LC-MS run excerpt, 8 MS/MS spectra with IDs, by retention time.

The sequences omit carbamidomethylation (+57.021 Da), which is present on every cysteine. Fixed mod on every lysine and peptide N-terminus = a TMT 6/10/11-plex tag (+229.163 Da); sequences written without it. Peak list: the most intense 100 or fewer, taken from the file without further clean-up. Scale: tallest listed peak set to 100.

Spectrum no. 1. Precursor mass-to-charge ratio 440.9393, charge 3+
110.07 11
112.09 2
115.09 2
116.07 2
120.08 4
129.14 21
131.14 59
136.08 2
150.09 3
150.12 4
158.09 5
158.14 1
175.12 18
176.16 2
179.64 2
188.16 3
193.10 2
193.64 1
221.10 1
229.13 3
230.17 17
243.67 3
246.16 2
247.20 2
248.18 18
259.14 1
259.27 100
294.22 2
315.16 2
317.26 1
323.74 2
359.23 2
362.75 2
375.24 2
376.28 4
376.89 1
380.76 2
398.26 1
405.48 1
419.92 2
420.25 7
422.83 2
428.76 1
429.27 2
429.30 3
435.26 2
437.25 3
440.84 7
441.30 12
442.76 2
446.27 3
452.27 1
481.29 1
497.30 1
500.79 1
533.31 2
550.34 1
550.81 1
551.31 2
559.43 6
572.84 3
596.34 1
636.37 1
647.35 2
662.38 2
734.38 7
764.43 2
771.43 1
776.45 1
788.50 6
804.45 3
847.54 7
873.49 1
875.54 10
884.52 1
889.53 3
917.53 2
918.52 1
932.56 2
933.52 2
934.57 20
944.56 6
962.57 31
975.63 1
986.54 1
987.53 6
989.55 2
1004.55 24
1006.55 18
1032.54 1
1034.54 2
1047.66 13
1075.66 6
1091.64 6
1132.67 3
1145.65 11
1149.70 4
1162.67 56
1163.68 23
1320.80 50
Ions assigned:
reporter: 131.14
p: 1320.80
b5: 962.57
reporter: 129.14
a5: 934.57
y1: 175.12
cleaved tag: 230.17
a6: 1047.66
b4: 875.54
a4: 847.54
y7: 734.38
b6: 1075.66
b3: 788.50
b5-H2O: 944.56
a1: 559.43
y1-NH3: 158.09
y2-NH3: 229.13
y4: 446.27
immonium R-NH3: 112.09
y5: 533.31
b4-H2O++: 429.27
y2: 246.16
p-NH3+++: 435.26
y6: 647.35
b1++: 294.22
Possible identities:
1) KSNSSIAR - high
Chemical formula: C50[13C]8H103N15[15N]2O17 | Matched intensity: 42% | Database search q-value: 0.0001 | Residues the ladder does not order: none

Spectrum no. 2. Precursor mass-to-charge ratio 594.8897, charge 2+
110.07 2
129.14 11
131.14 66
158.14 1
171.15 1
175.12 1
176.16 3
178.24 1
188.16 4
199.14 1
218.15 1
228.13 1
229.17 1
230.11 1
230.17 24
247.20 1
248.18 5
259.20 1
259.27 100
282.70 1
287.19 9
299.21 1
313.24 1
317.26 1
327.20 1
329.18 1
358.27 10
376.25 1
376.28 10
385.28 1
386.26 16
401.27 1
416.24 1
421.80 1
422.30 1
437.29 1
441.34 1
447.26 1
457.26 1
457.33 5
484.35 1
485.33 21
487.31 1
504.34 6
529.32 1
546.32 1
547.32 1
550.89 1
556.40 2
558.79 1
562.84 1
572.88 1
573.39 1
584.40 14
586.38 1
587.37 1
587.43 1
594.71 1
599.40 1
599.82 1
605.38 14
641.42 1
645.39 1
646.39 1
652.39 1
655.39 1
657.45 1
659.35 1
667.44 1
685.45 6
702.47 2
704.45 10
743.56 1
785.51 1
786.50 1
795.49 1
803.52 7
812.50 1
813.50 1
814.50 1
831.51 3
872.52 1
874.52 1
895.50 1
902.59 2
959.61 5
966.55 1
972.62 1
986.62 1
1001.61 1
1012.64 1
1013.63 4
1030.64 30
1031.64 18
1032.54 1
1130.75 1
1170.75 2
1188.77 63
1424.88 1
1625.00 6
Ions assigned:
reporter: 131.14
p: 1188.77
cleaved tag: 230.17
b3: 485.33
b2: 386.26
y3: 605.38
b4: 584.40
reporter: 129.14
a2: 358.27
y4: 704.45
y1: 376.28
b1: 287.19
y5: 803.52
b5: 685.45
y2: 504.34
a3: 457.33
a4: 556.40
y6: 902.59
a1: 259.20
y2-NH3: 487.31
y5-H2O: 785.51
b5-H2O: 667.44
a5: 657.45
b6-H2O: 795.49
int VTQ: 329.18
y5-NH3: 786.50
y3-H2O: 587.37
p-NH3++: 586.38
Possible identities:
1) GVVVTQK - high
Chemical formula: C48[13C]8H99N11[15N]2O14 | Matched intensity: 58% | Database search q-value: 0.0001 | Residues the ladder does not order: none

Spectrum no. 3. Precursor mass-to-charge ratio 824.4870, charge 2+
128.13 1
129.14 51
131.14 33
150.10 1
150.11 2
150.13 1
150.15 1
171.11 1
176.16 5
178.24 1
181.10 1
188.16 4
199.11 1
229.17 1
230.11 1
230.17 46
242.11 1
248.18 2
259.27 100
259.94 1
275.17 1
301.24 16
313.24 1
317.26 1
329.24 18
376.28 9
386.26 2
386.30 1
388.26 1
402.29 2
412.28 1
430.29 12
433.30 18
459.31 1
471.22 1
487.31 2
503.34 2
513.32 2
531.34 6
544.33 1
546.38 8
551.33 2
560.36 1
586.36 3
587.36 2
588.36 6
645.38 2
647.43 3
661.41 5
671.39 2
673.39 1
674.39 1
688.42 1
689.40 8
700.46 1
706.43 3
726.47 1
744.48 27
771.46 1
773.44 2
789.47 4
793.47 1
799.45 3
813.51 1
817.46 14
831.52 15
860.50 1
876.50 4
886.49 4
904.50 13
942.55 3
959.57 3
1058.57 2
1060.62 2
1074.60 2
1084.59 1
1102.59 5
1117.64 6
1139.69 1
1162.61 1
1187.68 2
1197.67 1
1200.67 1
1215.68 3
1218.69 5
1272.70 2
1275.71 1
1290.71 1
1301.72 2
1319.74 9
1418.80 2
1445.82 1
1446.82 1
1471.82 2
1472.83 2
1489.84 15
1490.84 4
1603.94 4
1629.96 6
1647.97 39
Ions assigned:
reporter: 129.14
cleaved tag: 230.17
p: 1647.97
reporter: 131.14
y5: 744.48
y2: 433.30
b1: 329.24
a1: 301.24
y6: 831.52
b6: 817.46
b7: 904.50
b2: 430.29
y1: 376.28
y11: 1319.74
y3: 546.38
b5: 689.40
y9: 1117.64
b4: 588.36
b3: 531.34
y10: 1218.69
a5: 661.41
b9: 1102.59
a6: 789.47
b7-H2O: 886.49
a7: 876.50
b6-H2O: 799.45
y4: 647.43
y7-NH3: 942.55
b10: 1215.68
y7: 959.57
b5-H2O: 671.39
a3: 503.34
b11: 1272.70
a10: 1187.68
y11-H2O: 1301.72
a9: 1074.60
a2: 402.29
y8: 1060.62
b3-H2O: 513.32
y5-H2O: 726.47
y6-H2O: 813.51
b9-H2O: 1084.59
b2-H2O: 412.28
b10-H2O: 1197.67
reporter: 128.13
int TQ: 230.11
int LG: 171.11
int PT: 199.11
int PT-H2O: 181.10
y10-H2O: 1200.67
a4: 560.36
Possible identities:
1) VTTGTQSPTLGK - high
Chemical formula: C66[13C]8H128N16[15N]2O23 | Matched intensity: 69% | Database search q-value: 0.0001 | Residues the ladder does not order: none

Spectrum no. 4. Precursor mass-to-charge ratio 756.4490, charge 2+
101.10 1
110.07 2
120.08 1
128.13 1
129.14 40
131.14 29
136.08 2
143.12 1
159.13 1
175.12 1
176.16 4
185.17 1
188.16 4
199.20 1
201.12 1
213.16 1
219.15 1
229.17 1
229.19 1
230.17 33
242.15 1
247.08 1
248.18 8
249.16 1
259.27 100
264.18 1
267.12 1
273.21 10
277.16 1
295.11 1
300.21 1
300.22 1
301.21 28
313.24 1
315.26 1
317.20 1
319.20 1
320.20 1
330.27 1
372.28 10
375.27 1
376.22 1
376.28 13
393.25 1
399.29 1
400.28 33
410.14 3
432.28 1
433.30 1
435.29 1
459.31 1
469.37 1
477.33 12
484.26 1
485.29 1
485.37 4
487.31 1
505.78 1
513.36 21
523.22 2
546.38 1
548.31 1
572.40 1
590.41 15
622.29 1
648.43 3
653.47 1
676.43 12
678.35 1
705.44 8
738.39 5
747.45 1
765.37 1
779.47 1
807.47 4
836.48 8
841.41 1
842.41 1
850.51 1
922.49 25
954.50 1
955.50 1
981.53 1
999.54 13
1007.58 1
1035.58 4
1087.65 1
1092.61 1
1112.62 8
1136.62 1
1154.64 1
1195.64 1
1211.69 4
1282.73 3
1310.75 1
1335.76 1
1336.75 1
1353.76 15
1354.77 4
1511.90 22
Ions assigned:
reporter: 129.14
b2: 400.28
cleaved tag: 230.17
reporter: 131.14
b1: 301.21
b6: 922.49
p: 1511.90
b3: 513.36
y3: 590.41
y1: 376.28
y6: 999.54
b4: 676.43
y2: 477.33
a1: 273.21
a2: 372.28
y5: 836.48
y7: 1112.62
y4: 705.44
b7: 1035.58
b5: 807.47
a3: 485.37
y8: 1211.69
int YMD: 410.14
a4: 648.43
immonium Y: 136.08
int IYMD: 523.22
b8: 1136.62
int IY: 277.16
a7: 1007.58
int IY-CO: 249.16
int VI-CO: 185.17
reporter: 128.13
a5: 779.47
int VIY: 376.22
int YM: 295.11
int VI: 213.16
y7-NH3++: 548.31
int YM-CO: 267.12
p-H2O++: 747.45
y6-H2O: 981.53
y3-H2O: 572.40
y2-H2O: 459.31
int MD: 247.08
Possible identities:
1) AVIYMDITK - high
Chemical formula: C64[13C]8H120N12[15N]2O18S | Matched intensity: 68% | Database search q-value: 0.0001 | Residues the ladder does not order: none

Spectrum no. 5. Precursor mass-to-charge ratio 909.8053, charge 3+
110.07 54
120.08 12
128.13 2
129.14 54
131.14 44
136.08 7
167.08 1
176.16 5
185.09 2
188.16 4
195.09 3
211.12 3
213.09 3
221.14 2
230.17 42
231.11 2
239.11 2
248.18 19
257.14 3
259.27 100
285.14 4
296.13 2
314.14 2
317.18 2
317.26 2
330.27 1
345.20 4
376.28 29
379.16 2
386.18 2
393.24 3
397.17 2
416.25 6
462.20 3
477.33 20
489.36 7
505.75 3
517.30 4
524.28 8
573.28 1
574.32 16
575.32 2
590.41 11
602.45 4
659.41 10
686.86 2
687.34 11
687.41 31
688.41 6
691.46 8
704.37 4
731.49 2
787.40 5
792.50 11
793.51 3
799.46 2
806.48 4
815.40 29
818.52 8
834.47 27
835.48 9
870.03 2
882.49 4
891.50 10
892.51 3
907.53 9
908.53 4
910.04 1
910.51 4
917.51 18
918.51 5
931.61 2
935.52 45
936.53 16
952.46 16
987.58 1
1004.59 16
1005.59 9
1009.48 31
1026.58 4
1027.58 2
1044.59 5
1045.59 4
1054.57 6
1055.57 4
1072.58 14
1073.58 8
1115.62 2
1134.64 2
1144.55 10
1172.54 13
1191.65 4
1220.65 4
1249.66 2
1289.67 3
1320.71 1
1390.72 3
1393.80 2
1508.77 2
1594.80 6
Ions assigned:
reporter: 129.14
immonium H: 110.07
reporter: 131.14
cleaved tag: 230.17
b6: 1009.48
b4: 815.40
y1: 376.28
b5: 952.46
b7: 1172.54
b3: 687.34
a7: 1144.55
y5: 818.52
b2: 524.28
y2: 489.36
immonium Y: 136.08
a4: 787.40
y3: 602.45
b1: 393.24
int PSYN: 462.20
y6: 931.61
y4: 731.49
reporter: 128.13
Possible identities:
1) YMYQHGYYPSYNLSELLK - high
Chemical formula: C123[13C]8H189N25[15N]2O34S | Matched intensity: 40% | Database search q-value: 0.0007 | Residues the ladder does not order: Y8-N12
Looks chimeric with: WTGIFTHFSTADEPDTTLTK [z=3] - y2 477.33, b2 517.30, b3 574.32, y3 590.41, b4 687.41, y4 691.46, y5 792.50, b5 834.47, y6 907.53, b6 935.52, y7 1004.59, b7 1072.58

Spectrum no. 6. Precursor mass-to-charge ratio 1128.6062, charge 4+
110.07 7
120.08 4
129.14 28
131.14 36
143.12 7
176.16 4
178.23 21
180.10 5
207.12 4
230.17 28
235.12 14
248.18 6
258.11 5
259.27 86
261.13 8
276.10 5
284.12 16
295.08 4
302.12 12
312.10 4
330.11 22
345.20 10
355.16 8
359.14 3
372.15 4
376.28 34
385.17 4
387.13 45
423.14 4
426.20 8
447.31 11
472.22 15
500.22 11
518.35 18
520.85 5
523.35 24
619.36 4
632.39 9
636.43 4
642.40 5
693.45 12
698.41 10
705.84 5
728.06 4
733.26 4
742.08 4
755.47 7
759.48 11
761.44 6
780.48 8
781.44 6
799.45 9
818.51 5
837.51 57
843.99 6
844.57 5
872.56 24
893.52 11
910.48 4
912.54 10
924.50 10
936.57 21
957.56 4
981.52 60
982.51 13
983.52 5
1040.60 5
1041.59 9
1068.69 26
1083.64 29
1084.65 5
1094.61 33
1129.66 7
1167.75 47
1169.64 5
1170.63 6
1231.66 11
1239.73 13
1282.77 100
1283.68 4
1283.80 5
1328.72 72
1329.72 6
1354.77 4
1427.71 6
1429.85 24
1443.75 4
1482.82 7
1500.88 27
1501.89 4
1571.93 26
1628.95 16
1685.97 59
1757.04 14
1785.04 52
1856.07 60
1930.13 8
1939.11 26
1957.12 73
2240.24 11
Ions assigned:
y6: 837.51
b7: 1167.75
reporter: 131.14
y1: 376.28
y8: 1083.64
cleaved tag: 230.17
reporter: 129.14
b6: 1068.69
b16-NH3: 1939.11
y2: 523.35
b4: 872.56
y7: 936.57
int PAD: 284.12
y10: 1239.73
y4: 693.45
b3: 759.48
b1: 345.20
b8-H2O++: 632.39
int PADA: 355.16
int PADAA: 426.20
y5: 780.48
y13: 1482.82
y8 13C: 1084.65
a4: 844.57
int ADA: 258.11
y11: 1354.77
int M[+15.9949]M[+15.9949]Q: 423.14
y3: 636.43
int TPAD: 385.17
immonium F: 120.08
Possible identities:
1) DGKLPVVNFAAGGVATPADAALM[+15.9949]M[+15.9949]QLGADGVFVGSGIFK - fairly high
Chemical formula: C195[13C]12H331N46[15N]3O58S2 | Matched intensity: 31% | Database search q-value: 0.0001 | Residues the ladder does not order: G2-K3, P5-V6, N8-L26, G27-A28, G30-V31

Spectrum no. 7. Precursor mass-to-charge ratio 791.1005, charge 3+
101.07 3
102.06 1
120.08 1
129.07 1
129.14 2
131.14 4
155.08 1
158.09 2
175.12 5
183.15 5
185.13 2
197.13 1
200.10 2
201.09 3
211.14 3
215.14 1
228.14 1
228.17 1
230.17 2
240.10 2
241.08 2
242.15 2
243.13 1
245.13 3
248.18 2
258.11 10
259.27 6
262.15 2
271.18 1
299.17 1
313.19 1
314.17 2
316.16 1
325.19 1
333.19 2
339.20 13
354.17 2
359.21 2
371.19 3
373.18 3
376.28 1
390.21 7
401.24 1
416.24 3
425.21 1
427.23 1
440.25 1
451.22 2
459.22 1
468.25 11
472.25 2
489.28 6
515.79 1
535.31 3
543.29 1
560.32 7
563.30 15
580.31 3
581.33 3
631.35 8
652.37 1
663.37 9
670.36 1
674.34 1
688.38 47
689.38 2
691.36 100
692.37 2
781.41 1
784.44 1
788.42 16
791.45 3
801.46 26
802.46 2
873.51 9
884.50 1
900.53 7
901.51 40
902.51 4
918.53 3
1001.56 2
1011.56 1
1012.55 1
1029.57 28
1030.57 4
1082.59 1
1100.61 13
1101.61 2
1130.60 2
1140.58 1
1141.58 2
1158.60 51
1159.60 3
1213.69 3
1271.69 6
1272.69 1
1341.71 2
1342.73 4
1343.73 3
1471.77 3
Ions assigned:
b4: 691.36
b8: 1158.60
y8: 688.38
b6: 901.51
b7: 1029.57
y9: 801.46
b5: 788.42
b3: 563.30
int QPL: 339.20
y12: 1100.61
int PLQE: 468.25
int QE: 258.11
a4: 663.37
a6: 873.51
y7: 631.35
y10: 900.53
y4: 390.21
y6: 560.32
b9: 1271.69
y5: 489.28
int PL-CO: 183.15
y1: 175.12
b10: 1342.73
b7 13C: 1030.57
b6 13C: 902.51
reporter: 131.14
a3: 535.31
b2: 416.24
int AE: 201.09
b8 13C: 1159.60
y2-NH3: 245.13
b10 13C: 1343.73
b11: 1471.77
y13: 1213.69
y4-NH3: 373.18
int PLQEL: 581.33
int LQE: 371.19
int PL: 211.14
b4 13C: 692.37
y3: 333.19
cleaved tag: 230.17
b1: 359.21
y9 13C: 802.46
int GAA: 200.10
b8-NH3: 1141.58
int LA: 185.13
y12 13C: 1101.61
int ELA: 314.17
a7: 1001.56
reporter: 129.14
y2: 262.15
int LQ: 242.15
a8: 1130.60
y8 13C: 689.38
y5-NH3: 472.25
y1-NH3: 158.09
int QE-H2O: 240.10
int LGAA: 313.19
immonium F: 120.08
int GA: 129.07
int GAAV: 299.17
b4-NH3: 674.34
int EL: 243.13
y11-NH3: 1012.55
y8-H2O: 670.36
int EL-CO: 215.14
y3-NH3: 316.16
y12-H2O: 1082.59
int PLQELA: 652.37
y9-NH3: 784.44
y6-NH3: 543.29
immonium E: 102.06
b7-H2O: 1011.56
b9 13C: 1272.69
int AVG: 228.14
Possible identities:
1) EGFQPLQELAEVLGAAVGASR - high
Chemical formula: C102[13C]4H172N27[15N]O33 | Matched intensity: 93% | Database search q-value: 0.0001 | Residues the ladder does not order: none

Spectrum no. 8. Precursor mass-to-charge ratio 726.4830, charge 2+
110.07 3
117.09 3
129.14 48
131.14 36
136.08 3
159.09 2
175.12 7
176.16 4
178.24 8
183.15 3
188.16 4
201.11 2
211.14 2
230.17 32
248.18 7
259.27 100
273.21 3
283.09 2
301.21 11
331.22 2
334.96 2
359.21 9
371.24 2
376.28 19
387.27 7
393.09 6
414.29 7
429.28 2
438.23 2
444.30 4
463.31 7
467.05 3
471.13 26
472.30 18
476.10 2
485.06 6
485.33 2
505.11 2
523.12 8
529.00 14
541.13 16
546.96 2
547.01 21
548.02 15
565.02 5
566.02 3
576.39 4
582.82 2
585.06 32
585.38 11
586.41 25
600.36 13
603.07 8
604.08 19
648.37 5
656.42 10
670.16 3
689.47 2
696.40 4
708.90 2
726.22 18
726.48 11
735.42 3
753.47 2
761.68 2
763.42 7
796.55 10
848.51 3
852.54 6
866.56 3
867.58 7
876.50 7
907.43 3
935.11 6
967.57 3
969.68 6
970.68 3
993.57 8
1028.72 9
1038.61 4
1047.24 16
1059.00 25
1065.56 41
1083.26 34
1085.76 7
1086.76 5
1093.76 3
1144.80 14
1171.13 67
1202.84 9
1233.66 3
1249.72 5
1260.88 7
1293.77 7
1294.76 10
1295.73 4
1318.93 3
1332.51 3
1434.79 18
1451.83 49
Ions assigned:
reporter: 129.14
reporter: 131.14
cleaved tag: 230.17
y3: 586.41
y1: 376.28
b2: 472.30
b3: 585.38
b4: 656.42
y5: 796.55
b1: 359.21
y6: 867.58
a2: 444.30
y8: 1093.76
b6: 866.56
b5: 753.47
a1: 331.22
Possible identities:
1) ELIAPLPLK - fairly high
Chemical formula: C64[13C]8H124N12[15N]2O16 | Matched intensity: 22% | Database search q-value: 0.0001 | Residues the ladder does not order: P7-L8

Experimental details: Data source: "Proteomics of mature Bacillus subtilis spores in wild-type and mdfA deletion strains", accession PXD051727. The sample comes from Bacillus subtilis PY79. Experimental condition: strain: PY79; material: mature spores; extract: high pH reversed-phase peptide fraction; fraction: 6. Proteins were subjected to digestion with trypsin. The experiment used Orbitrap Fusion as its mass spectrometer.